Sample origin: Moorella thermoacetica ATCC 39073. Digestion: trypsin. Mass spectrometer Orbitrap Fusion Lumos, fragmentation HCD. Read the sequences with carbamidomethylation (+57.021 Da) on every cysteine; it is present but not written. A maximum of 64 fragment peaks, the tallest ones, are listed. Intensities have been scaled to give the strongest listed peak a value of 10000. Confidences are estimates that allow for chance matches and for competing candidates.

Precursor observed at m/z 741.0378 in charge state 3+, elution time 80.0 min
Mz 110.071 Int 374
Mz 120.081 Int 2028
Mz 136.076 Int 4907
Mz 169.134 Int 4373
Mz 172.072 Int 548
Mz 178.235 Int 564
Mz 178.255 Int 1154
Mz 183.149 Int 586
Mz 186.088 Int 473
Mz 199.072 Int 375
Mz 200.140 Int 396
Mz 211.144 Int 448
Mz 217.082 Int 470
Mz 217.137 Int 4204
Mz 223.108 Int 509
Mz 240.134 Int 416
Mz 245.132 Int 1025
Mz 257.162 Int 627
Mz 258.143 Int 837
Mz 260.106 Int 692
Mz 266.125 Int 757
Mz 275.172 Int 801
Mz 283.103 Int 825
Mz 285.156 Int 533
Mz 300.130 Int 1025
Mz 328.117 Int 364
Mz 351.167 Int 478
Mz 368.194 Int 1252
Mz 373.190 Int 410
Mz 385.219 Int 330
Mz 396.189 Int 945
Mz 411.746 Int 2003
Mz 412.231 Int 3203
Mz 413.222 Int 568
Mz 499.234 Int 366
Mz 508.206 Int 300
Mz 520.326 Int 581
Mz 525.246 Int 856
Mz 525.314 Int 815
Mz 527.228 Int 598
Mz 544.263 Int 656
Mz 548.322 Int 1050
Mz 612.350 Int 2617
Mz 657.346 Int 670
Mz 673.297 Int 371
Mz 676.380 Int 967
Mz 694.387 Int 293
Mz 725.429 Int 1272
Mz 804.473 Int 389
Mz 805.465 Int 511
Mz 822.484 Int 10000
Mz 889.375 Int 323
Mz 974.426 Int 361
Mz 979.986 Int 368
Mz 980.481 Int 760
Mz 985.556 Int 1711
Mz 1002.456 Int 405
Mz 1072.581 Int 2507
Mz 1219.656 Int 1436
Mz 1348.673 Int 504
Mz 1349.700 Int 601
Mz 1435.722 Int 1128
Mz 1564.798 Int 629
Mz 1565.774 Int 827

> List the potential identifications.
IMQGNIESEFSYPLSLHQK, probability 0.99

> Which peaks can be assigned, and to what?
110.071 (H immonium); 120.081 (F immonium); 136.076 (Y immonium); 172.072 (int GN); 183.149 (int PL-CO); 186.088 (int QG); 199.072 (int ES-H2O); 211.144 (int PL); 217.082 (int ES); 217.137 (a2); 245.132 (b2); 257.162 (y2-H2O); 258.143 (y2-NH3); 260.106 (int MQ); 266.125 (int HQ); 275.172 (y2); 285.156 (int GNI); 300.130 (int QGN); 373.190 (b3); 411.746 (y7++); 412.231 (y3); 525.314 (y4); 527.228 (b5-NH3); 544.263 (b5); 548.322 (int PLSLH); 612.350 (y5); 657.346 (b6); 676.380 (int PLSLHQ); 725.429 (y6); 804.473 (y7-H2O); 805.465 (y7-NH3); 822.484 (y7); 979.986 (y17-H2O++); 980.481 (y17-NH3++); 985.556 (y8); 1002.456 (b9); 1072.581 (y9); 1219.656 (y10); 1348.673 (y11); 1435.722 (y12)